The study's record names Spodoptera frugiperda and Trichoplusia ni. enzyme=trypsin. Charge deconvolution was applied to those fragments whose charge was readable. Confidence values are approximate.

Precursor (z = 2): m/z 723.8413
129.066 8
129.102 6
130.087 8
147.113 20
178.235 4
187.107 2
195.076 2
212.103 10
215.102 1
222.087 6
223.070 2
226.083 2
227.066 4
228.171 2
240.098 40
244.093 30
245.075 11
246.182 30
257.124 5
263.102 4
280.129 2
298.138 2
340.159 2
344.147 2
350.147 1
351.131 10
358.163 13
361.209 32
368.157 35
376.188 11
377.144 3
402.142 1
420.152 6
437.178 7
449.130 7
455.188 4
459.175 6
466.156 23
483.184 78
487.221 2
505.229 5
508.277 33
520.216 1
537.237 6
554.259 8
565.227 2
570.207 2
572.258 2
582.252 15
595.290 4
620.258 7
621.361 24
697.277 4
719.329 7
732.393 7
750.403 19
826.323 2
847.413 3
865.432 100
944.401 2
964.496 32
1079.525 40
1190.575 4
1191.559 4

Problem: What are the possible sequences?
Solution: [-17.0265]-QQQDVDELFDVK
Conf.: confident, 99%

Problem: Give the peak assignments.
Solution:
129.102 → y1-H2O
130.087 → y1-NH3
147.113 → y1
187.107 → internal DV-CO
212.103 → a2
215.102 → internal DV
222.087 → b2-H2O
223.070 → b2-NH3
227.066 → internal DE-H2O
228.171 → y2-H2O
240.098 → b2
244.093 → internal QD
245.075 → internal DE
246.182 → y2
257.124 → internal QQ
263.102 → internal FD
340.159 → a3
344.147 → internal VDE
350.147 → b3-H2O
351.131 → b3-NH3
358.163 → internal DEL
361.209 → y3
368.157 → b3
376.188 → internal LFD
455.188 → a4
459.175 → internal DVDE
466.156 → b4-NH3
483.184 → b4
505.229 → internal DELF
508.277 → y4
554.259 → a5
565.227 → b5-NH3
582.252 → b5
595.290 → y10-H2O^2+
621.361 → y5
697.277 → b6
732.393 → y6-H2O
750.403 → y6
826.323 → b7
847.413 → y7-H2O
865.432 → y7
964.496 → y8
1079.525 → y9

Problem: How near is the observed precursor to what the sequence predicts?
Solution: Taking 723.8410 as the calculated m/z, the error equals +0.4 ppm.